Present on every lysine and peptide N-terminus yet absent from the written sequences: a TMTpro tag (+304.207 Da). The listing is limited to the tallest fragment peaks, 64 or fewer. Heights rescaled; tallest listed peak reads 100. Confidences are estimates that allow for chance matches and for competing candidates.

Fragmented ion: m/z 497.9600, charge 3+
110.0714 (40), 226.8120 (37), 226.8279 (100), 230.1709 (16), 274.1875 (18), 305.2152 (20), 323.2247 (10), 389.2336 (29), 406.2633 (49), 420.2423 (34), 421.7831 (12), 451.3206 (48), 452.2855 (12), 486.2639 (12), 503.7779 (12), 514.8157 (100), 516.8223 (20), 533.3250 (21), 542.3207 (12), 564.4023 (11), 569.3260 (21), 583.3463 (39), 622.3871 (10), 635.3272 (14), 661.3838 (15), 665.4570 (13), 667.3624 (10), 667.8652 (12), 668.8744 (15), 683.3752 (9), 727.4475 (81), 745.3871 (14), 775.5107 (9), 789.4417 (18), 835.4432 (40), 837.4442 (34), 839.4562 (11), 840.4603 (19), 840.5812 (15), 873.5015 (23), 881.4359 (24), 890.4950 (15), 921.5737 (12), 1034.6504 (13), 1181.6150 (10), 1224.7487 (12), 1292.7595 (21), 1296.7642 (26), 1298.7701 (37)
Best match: TYNGSTLK (probable, 90%)
Modifications: only the fixed ones
Molecular formula: C54[13C]14H112N12[15N]4O20
Monoisotopic mass: 1490.8590 Da
Bonds covered: 6 of 7
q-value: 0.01
Source protein: Adhesin domain-containing protein (Bd3310, Q6MI60)
Protein positions: 78-85
Measured neutral mass: 1490.858 Da
Stretches of unproven order: G4-S5
Fragment assignments:
ion	m/z
y1	451.3206
y2	564.4023
y3	665.4570
b1	406.2633
b2	569.3260
b3	683.3752
y2-NH3^2+	274.1875
tag ion	305.2152

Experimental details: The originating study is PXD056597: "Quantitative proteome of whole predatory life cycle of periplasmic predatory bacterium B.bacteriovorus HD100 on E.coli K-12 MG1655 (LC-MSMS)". The sample comes from Bdellovibrio bacteriovorus HD100. Conditions of this sample: strain: HD100 and K-12 MG1655; material: cell pellet; genotype: wild type; medium: Ca/HEPES buffer. Protease for the digest: trypsin. MS used: Orbitrap Fusion Lumos.